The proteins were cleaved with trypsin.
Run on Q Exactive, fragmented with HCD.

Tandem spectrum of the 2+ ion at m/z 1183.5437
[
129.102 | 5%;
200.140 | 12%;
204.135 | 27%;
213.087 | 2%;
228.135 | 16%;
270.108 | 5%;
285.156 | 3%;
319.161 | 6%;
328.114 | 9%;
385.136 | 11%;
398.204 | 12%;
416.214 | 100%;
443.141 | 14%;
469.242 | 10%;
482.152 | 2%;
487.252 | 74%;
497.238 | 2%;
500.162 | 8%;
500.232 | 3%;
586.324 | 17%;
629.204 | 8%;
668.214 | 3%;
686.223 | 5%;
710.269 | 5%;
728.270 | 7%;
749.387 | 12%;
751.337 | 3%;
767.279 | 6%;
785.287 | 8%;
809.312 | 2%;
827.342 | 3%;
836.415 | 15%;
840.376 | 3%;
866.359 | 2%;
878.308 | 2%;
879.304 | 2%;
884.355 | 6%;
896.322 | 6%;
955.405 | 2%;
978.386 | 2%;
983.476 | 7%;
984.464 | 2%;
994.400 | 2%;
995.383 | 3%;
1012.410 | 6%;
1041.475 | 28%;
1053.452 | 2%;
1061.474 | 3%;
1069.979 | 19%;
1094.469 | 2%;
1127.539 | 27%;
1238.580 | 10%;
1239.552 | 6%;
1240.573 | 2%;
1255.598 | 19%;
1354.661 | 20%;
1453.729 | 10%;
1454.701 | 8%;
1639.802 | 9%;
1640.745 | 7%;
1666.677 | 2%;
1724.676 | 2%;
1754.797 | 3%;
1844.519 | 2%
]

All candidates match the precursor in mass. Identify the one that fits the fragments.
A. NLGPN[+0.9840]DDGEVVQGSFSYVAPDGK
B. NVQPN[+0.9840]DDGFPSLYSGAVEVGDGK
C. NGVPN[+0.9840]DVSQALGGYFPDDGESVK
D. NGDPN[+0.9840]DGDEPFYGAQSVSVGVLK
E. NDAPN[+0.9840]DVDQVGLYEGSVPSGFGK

Option A: NLGPN[+0.9840]DDGEVVQGSFSYVAPDGK. The b and y ion matches total 20 for A, 2 for B, 1 for C, 0 for D and 4 for E.

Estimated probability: 98%
Fragment matches: 416.21: y4 | 487.25: y5 | 1041.48: y20(2+) | 204.14: y2 | 1127.54: y11 | 1354.66: y13 | 1255.60: y12 | 1069.98: y21(2+) | 586.32: y6 | 228.14: b2 | 836.42: y8 | 443.14: internal PN[+0.9840]DD | 749.39: y7 | 200.14: a2 | 398.20: y4-H2O | 385.14: internal GPN[+0.9840]D | 1238.58: y12-NH3 | 1453.73: y14 | 469.24: y5-H2O | 1639.80: y16 | 328.11: internal PN[+0.9840]D | 500.16: internal PN[+0.9840]DDG | 629.20: internal PN[+0.9840]DDGE | 983.48: y9 | 319.16: y3 | 767.28: b8-NH3 | 1239.55: b12 | 1012.41: b10 | 896.32: b9-NH3 | 270.11: internal GPN[+0.9840] | 129.10: y1-H2O | 710.27: b7-NH3 | 285.16: b3 | 995.38: b10-NH3 | 1061.47: y21-NH3(2+) | 497.24: b5 | 1094.47: b11-NH3 | 994.40: b10-H2O | 213.09: internal PN[+0.9840]